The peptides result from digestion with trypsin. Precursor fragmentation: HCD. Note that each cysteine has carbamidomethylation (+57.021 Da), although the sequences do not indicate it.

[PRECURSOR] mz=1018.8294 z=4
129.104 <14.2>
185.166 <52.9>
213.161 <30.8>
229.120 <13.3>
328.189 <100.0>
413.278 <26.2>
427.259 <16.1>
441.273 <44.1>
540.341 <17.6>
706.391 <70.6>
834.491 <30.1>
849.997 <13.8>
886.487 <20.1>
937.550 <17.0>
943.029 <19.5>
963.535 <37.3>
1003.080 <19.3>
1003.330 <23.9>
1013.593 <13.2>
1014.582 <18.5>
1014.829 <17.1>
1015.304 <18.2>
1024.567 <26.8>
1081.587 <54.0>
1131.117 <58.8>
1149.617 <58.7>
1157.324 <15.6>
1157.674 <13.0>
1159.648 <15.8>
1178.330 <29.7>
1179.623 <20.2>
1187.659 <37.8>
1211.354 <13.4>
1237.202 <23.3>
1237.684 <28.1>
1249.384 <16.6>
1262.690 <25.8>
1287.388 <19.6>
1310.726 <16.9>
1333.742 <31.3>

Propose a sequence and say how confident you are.
IVDLVSELKKDVLM(ox)VLVNYIYFKALWEKPFISSR - confident, 99%

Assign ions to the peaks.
{"706.391": "y6", "834.491": "y7", "963.535": "y8", "1149.617": "y9", "1262.690": "y10", "1333.742": "y11", "886.487": "y14^2+", "943.029": "y15^2+", "1024.567": "y16^2+", "1081.587": "y17^2+", "1131.117": "y18^2+", "1187.659": "y19^2+", "1237.202": "y20^2+", "1310.726": "y21^2+", "1178.330": "y29^3+", "1211.354": "y30^3+", "1287.388": "y32^3+", "213.161": "b2", "328.189": "b3", "441.273": "b4", "540.341": "b5", "849.997": "b15^2+", "937.550": "b24^3+", "185.166": "a2", "413.278": "a4", "1014.582": "parent-NH3^4+", "229.120": "int. DL", "427.259": "int. VDLV", "1014.829": "parent-NH3^4+ isotope"}